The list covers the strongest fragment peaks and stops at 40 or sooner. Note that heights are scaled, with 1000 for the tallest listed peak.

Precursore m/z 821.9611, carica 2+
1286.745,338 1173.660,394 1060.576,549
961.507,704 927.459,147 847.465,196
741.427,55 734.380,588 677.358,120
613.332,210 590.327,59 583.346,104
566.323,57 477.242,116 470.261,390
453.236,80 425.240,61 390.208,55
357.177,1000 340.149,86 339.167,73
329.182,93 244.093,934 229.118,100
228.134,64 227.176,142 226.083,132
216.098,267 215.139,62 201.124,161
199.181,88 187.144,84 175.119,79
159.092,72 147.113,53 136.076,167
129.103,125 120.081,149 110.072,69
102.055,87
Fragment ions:
- y1 +R, 175.119
- y4 +TGG, 390.208
- y5 +S, 477.242
- y6 +L, 590.327
- y7 +S, 677.358
- y8 +G, 734.380
- y9 +I, 847.465
- y10 +N, 961.507
- y11 +V, 1060.576
- y12 +L, 1173.660
- y13 +L, 1286.745
- b2 +NE, 244.093
- b3 +I, 357.177
- b4 +L, 470.261
- b5 +L, 583.346
- b2-H2O, 226.083
- b3-H2O, 339.167
- b3-NH3, 340.149
- b4-NH3, 453.236
- b5-NH3, 566.323
- a2, 216.098
- a3, 329.182
- internal IL-CO, 199.181
- internal SL, 201.124
- internal IL, 227.176
- internal NI, 228.134
- immonium E, 102.055
Peptide: NEILLVNIGSLSTGGR
Assignment confidence: 0.99
Modified residues: none; Error: +1.6 ppm; Bonds covered: 12 of 15; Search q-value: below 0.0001; Protein: Eukaryotic translation initiation factor 2 subunit 3 (eIF2gamma, Q24208); Residues: 400-415; Residues the ladder does not order: N1-E2, T13-G15

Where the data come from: The origin of the sample is Drosophila melanogaster. Enzymatic digestion was performed using trypsin. For these measurements the instrument was Q Exactive and fragmentation was done by HCD.